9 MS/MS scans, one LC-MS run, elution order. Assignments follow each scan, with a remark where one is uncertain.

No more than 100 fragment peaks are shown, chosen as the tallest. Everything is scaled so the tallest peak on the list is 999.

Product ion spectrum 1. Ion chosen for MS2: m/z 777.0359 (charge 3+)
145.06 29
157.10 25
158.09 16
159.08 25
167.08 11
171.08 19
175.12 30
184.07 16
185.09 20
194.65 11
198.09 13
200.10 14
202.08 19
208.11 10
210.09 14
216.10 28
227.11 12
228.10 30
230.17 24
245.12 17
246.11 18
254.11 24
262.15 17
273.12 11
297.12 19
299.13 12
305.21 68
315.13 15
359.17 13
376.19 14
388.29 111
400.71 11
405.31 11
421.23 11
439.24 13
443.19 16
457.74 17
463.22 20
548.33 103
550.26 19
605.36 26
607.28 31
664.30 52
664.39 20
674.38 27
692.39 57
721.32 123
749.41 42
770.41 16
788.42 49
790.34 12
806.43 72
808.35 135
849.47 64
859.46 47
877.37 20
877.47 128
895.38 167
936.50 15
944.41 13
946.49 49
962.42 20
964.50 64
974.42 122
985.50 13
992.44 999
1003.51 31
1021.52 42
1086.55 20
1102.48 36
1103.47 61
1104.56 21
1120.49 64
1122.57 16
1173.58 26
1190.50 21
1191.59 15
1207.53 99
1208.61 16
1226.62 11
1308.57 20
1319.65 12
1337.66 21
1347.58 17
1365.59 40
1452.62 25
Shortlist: {"K[TMTpro]DGSGGASGTSQPSSGGGSSNSR": 0.95}
Modifications: a TMTpro tag on K1
Formula: C83[13C]7H150N30[15N]2O40
Calculated mass: 2328.0863 Da
Protein: Cyclin-dependent kinase 12 (Cdk12, Q14AX6)
Position in protein: 11-33
Peak labels: 992.44 y11 | 895.38 y10 | 808.35 y9 | 877.47 b7 | 721.32 y8 | 974.42 y11-18 | 548.33 b2 | 1207.53 y13 | 806.43 b6 | 305.21 intact tag | 964.50 b8 | 849.47 a7 | 1120.49 y12 | 1103.47 y12-17 | 692.39 b4 | 664.30 y7 | 946.49 b8-18 | 788.42 b6-18 | 859.46 b7-18 | 1021.52 b9 | 749.41 b5 | 1365.59 y15 | 1102.48 y12-18 | 1003.51 b9-18 | 607.28 y6 | 175.12 y1 | 228.10 SGT-18 internal | 145.06 GS internal | 216.10 SQ internal | 674.38 b4-18 | 605.36 b3 | 1452.62 y16 | 157.10 PS-28 internal | 159.08 AS internal | 1337.66 b12 | 1104.56 b10-18 | 1190.50 y13-17 | 877.37 y10-18 | 463.22 y4 | 185.09 PS internal | 1308.57 y14 | 664.39 a4 | 202.08 SN internal | 550.26 y5 | 246.11 SGT internal | 262.15 y2 | 1347.58 y15-18 | 245.12 y2-17 | 184.07 SN-18 internal | 158.09 y1-17 | 443.19 PSSGGG internal | 1122.57 b10 | 936.50 a8 | 1191.59 b11-18 | 376.19 y3 | 439.24 b7^2 | 198.09 SQ-18 internal | 359.17 y3-17 | 1319.65 b12-18 | 790.34 y9-18 | 405.31 a1 | 273.12 SGGA internal | 167.08 PS-18 internal

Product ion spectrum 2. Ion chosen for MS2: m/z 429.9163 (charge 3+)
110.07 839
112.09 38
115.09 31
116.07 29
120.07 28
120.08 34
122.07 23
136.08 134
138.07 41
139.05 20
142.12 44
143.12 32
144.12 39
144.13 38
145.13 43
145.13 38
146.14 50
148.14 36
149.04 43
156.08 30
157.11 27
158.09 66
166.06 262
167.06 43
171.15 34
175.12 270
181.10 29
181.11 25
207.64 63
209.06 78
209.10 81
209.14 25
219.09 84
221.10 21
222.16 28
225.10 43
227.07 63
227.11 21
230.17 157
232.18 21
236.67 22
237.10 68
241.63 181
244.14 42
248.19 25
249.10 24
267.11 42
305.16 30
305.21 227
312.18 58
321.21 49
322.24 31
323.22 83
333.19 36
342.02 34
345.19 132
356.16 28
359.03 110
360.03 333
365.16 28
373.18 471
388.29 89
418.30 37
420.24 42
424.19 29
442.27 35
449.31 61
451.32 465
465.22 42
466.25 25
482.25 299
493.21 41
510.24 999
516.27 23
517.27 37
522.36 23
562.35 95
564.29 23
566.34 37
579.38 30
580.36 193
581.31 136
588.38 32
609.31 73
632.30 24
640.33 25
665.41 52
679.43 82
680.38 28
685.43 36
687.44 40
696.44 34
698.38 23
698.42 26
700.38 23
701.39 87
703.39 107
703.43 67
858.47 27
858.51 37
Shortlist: {"RSEHVVEK[TMTpro]": 0.99}
Modifications: a TMTpro tag on K8
Formula: C49[13C]7H95N15[15N]2O17
Calculated mass: 1286.7267 Da
Protein: Surfeit locus protein 6 (Surf6, P70279)
Position in protein: 304-311
Peak labels: 510.24 b4 | 110.07 imm(H) | 373.18 b3 | 451.32 y1 | 482.25 a4 | 305.21 intact tag | 580.36 y2 | 581.31 a5 | 345.19 a3 | 562.35 y2-18 | 679.43 y3 | 609.31 b5 | 244.14 b2 | 267.11 EH internal | 493.21 b4-17 | 112.09 imm(R-17) | 305.16 b5^2 | 356.16 b3-17 | 249.10 EH-18 internal | 227.11 b2-17

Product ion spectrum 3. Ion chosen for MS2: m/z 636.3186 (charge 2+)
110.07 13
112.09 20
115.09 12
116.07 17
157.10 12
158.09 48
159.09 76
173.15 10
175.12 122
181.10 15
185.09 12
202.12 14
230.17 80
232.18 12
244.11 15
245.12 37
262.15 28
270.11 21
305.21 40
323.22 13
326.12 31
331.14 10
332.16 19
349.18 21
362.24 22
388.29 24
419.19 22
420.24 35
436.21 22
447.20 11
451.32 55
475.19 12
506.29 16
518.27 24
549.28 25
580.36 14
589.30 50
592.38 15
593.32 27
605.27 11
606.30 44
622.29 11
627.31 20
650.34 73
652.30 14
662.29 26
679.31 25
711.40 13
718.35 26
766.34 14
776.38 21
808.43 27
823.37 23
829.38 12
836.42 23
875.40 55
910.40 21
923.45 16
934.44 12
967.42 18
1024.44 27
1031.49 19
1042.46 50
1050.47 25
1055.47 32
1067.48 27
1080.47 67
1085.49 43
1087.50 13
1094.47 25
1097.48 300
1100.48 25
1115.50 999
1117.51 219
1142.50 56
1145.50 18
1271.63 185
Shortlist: {"[TMTpro]-GSGSGWSSSR": 0.99}
Modifications: a TMTpro tag on the N-terminus
Formula: C46[13C]7H83N15[15N]2O19
Calculated mass: 1270.6227 Da
Protein: Hornerin (HRNR, Q86YZ3)
Peak labels: 1271.63 p | 175.12 y1 | 159.09 imm(W) | 650.34 b5 | 158.09 y1-17 | 305.21 intact tag | 245.12 y2-17 | 262.15 y2 | 808.43 a6 | 593.32 b4 | 662.29 y6-17 | 679.31 y6 | 836.42 b6 | 823.37 y8 | 419.19 y4-17 | 436.21 y4 | 362.24 b1 | 349.18 y3 | 910.40 y9 | 112.09 imm(R-17) | 627.31 p-18^2 | 332.16 y3-17 | 923.45 b7 | 506.29 b3 | 766.34 y7 | 622.29 y5 | 605.27 y5-17

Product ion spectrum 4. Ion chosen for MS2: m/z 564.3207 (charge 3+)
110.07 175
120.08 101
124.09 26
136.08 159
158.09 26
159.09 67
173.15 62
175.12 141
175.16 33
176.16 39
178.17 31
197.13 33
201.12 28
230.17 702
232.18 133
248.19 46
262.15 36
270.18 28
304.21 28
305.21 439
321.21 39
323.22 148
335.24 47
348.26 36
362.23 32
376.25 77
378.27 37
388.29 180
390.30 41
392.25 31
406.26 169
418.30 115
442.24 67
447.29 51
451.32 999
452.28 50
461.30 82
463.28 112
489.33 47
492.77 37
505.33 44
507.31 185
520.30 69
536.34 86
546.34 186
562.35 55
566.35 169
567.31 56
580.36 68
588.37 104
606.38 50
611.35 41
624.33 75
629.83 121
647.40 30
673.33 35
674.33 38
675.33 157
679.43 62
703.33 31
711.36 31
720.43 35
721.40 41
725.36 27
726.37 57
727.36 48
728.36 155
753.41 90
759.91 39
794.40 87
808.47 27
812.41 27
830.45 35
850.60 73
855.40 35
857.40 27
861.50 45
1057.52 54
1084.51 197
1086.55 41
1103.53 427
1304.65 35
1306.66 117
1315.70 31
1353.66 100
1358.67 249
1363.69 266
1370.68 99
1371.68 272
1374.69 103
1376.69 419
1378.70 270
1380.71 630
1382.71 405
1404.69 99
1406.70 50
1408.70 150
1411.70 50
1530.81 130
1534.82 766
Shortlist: {"[TMTpro]-AALSVDEVEK[TMTpro] + a sodium ion in place of a proton (+21.982 Da) (site open)": 0.40}
Peak labels: 451.32 y1 | 305.21 intact tag | 376.25 b1 | 580.36 y2 | 679.43 y3 | 562.35 y2-18 | 447.29 b2 | 348.26 a1 | 1315.70 y9 | 647.40 b4 | 808.47 y4

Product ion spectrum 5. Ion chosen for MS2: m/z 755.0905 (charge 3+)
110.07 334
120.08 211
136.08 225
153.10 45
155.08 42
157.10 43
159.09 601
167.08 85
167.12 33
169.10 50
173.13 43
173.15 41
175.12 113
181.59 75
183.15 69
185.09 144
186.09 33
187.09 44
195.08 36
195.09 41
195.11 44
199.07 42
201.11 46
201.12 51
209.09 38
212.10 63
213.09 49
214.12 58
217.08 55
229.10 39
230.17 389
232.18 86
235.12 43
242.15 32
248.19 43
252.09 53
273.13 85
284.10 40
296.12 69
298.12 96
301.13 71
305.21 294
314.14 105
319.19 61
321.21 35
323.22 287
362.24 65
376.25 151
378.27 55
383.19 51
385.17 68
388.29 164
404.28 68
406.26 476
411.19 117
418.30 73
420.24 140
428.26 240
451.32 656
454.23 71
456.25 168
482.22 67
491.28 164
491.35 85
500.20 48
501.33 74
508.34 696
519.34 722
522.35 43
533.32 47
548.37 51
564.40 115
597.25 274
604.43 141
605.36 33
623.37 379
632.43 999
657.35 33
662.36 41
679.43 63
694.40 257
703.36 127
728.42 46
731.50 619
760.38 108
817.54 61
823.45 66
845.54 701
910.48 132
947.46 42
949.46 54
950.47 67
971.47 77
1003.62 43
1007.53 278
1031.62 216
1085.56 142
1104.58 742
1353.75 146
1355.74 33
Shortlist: {"[TMTpro]-TIIVNWQPPSEAN[Deamidated]GK[TMTpro]": 0.99}
Modifications: a TMTpro tag on the N-terminus, deamidation on N13 and a TMTpro tag on K15
Formula: C90[13C]14H165N21[15N]4O30
Calculated mass: 2262.2505 Da
Protein: Neogenin (Neo1, P97798)
Position in protein: 1003-1017
Peak labels: 632.43 b3 | 1104.58 y8 | 519.34 b2 | 845.54 b5 | 508.34 y2 | 451.32 y1 | 731.50 b4 | 159.09 imm(W) | 406.26 b1 | 623.37 y3 | 305.21 intact tag | 1007.53 y7 | 597.25 PPSEAN[Deamidated] internal | 694.40 y4 | 1031.62 b6 | 185.09 PS internal | 604.43 a3 | 910.48 y6 | 411.19 PPSE internal | 314.14 PSE internal | 491.35 a2 | 273.13 NW-28 internal | 167.08 PS-18 internal | 501.33 b2-18 | 301.13 NW internal | 296.12 PSE-18 internal | 385.17 PSEA internal | 482.22 PPSEA internal | 823.45 y5 | 817.54 a5 | 214.12 VN internal | 378.27 a1 | 217.08 SE internal | 500.20 PSEAN[Deamidated] internal | 195.11 PP internal | 157.10 PS-28 internal | 1003.62 a6 | 199.07 SE-18 internal | 167.12 PP-28 internal | 605.36 y3-18

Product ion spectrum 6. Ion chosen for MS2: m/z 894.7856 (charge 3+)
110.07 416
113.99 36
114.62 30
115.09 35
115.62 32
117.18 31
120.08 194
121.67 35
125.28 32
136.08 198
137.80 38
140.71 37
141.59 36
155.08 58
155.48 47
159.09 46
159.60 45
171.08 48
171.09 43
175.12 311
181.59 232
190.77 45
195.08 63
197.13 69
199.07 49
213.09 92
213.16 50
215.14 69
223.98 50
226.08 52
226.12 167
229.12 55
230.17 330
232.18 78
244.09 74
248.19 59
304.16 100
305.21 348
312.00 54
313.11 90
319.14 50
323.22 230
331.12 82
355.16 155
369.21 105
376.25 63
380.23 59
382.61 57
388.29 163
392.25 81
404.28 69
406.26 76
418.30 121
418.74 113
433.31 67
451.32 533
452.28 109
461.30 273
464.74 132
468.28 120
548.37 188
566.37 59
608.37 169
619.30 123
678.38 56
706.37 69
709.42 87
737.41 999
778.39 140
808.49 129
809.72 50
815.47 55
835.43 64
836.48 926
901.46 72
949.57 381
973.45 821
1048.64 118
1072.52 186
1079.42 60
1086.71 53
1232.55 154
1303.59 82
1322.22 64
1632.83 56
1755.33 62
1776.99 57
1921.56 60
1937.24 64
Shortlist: {"[TMTpro]-GVFEVIVDQSAC[Carbamidomethyl]VPQESVEER with an M+1 precursor": 0.98}
Modifications: a TMTpro tag on the N-terminus and carbamidomethylation on C12
Formula: C109[13C]7H186N28[15N]2O40S
Calculated mass: 2680.3339 Da
Protein: Ribosomal RNA processing protein 1 homolog B (Rrp1b, Q91YK2)
Position in protein: 215-235
Peak labels: 737.41 b4 | 836.48 b5 | 973.45 y8 | 949.57 b6 | 305.21 intact tag | 175.12 y1 | 461.30 b2 | 120.08 imm(F) | 1072.52 y9 | 608.37 b3 | 226.12 PQ internal | 355.16 PQE internal | 1232.55 y10 | 808.49 a5 | 619.30 y5 | 1048.64 b7 | 304.16 y2 | 313.11 DQS-18 internal | 709.42 a4 | 331.12 DQS internal | 1303.59 y11 | 244.09 DQ internal | 197.13 VP internal | 433.31 a2 | 229.12 EV internal | 213.16 VI internal

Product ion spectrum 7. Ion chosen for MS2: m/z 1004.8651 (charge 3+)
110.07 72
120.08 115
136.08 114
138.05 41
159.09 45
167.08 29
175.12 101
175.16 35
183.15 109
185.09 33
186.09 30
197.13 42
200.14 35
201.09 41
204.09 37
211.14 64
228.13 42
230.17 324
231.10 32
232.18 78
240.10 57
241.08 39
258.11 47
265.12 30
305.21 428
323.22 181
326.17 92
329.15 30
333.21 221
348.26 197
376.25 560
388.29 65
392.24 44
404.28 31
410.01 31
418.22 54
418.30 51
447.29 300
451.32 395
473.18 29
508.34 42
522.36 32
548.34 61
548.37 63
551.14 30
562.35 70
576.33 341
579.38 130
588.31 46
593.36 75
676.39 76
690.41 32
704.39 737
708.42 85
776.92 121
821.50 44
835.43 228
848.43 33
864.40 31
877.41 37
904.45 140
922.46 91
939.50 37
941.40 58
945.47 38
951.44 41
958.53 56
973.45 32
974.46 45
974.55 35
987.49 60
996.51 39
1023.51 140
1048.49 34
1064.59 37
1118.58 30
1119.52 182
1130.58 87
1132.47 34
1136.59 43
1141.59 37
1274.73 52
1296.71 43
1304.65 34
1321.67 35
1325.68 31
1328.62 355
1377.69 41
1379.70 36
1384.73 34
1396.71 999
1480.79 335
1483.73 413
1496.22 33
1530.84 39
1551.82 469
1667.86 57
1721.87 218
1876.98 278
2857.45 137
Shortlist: {"[TMTpro]-AAEQMSTLPIDAPSPLENLEQK[TMTpro], carrying a sodium ion in place of a proton (+21.982 Da) at an undetermined site": 0.90}
Protein: Microtubule-associated protein 4 (Map4, P27546)
Position in protein: 604-625
Peak labels: 704.39 b4 | 376.25 b1 | 1551.82 y11 | 305.21 intact tag | 451.32 y1 | 576.33 b3 | 1480.79 y10 | 447.29 b2 | 1876.98 y14 | 835.43 b5 | 348.26 a1 | 1023.51 b7 | 904.45 b6-18 | 579.38 y2 | 183.15 LP-28 internal | 326.17 PID internal | 922.46 b6 | 708.42 y3 | 676.39 a4 | 562.35 y2-17 | 211.14 LP internal | 548.34 a3 | 240.10 EQ-18 internal | 258.11 EQ internal | 821.50 y4 | 1136.59 b8 | 1296.71 y8 | 228.13 NL internal | 201.09 AE internal | 200.14 NL-28 internal | 185.09 PS internal | 690.41 y3-18 | 1118.58 b8-18 | 329.15 AEQ internal | 265.12 LE[Cation:Na] internal | 167.08 PS-18 internal

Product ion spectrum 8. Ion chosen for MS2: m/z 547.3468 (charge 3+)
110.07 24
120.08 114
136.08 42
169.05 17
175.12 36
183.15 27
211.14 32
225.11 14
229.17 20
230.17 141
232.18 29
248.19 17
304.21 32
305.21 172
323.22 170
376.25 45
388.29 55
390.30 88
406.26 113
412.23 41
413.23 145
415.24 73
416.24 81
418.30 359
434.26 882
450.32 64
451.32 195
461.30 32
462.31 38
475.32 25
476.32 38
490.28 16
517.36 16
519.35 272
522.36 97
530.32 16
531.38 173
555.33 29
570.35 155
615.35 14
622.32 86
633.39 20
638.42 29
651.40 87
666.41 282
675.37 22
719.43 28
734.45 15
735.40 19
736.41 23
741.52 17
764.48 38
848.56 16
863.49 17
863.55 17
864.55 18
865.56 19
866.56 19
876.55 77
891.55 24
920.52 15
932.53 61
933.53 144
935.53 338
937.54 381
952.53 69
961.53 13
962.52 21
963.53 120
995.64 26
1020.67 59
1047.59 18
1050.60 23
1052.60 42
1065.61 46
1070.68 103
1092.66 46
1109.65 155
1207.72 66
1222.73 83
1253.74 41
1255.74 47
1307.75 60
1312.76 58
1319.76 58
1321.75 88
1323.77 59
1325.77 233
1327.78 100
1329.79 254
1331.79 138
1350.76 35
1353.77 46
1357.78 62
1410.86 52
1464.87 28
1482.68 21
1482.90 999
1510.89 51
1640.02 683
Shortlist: {"[TMTpro]-IIPLLTDPK[TMTpro] + a sodium ion in place of a proton (+21.982 Da) (site open)": 0.35}
Peak labels: 1640.02 p | 418.30 b1 | 451.32 y1 | 531.38 b2 | 305.21 intact tag | 1109.65 y7 | 390.30 a1 | 1222.73 y8 | 1092.66 b7 | 555.33 y7^2 | 741.52 b4

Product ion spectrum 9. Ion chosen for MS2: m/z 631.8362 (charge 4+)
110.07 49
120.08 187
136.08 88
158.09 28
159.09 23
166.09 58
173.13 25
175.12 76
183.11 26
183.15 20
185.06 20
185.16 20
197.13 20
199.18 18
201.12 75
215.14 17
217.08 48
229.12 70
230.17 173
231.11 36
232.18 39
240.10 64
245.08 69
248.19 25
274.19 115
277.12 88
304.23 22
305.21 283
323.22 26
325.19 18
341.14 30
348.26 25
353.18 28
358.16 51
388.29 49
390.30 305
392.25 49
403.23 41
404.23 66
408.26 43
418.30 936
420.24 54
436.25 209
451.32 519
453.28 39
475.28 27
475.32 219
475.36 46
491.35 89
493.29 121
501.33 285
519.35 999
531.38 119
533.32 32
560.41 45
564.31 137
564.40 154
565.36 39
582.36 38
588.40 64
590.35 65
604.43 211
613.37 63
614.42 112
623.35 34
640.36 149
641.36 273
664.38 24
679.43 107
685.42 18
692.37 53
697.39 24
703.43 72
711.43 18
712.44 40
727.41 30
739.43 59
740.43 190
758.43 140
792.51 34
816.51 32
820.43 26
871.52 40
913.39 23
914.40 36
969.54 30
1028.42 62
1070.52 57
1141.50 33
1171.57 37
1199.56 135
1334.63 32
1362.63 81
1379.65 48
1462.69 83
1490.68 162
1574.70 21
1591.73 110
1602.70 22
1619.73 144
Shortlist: {"[TMTpro]-MQQQLDEYQELLDIK[TMTpro] with a sodium ion in place of a proton (+21.982 Da) (unlocalised)": 0.90}
Protein: Prelamin-A/C (Lmna, P48678)
Position in protein: 352-366
Peak labels: 451.32 y1 | 305.21 intact tag | 436.25 b1 | 1490.68 b9 | 564.40 y2 | 1619.73 b10 | 564.31 b2 | 1199.56 b7 | 1591.73 a10 | 679.43 y3 | 136.08 imm(Y) | 1462.69 a9 | 1362.63 b8 | 1070.52 b6 | 692.37 b3 | 408.26 a1 | 1171.57 a7 | 792.51 y4 | 1334.63 a8 | 820.43 b4 | 664.38 a3 | 1602.70 b10-17

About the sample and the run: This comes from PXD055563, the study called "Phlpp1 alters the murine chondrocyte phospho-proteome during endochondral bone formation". Sample species: Mus musculus. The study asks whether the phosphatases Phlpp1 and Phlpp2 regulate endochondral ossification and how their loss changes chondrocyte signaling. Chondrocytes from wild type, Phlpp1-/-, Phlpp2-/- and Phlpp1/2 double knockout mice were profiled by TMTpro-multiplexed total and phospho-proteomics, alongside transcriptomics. Sample details: material: chondrocytes; extract: total protein (unenriched); fraction: 11. Digestion enzyme: trypsin. Acquired on Orbitrap Fusion Lumos.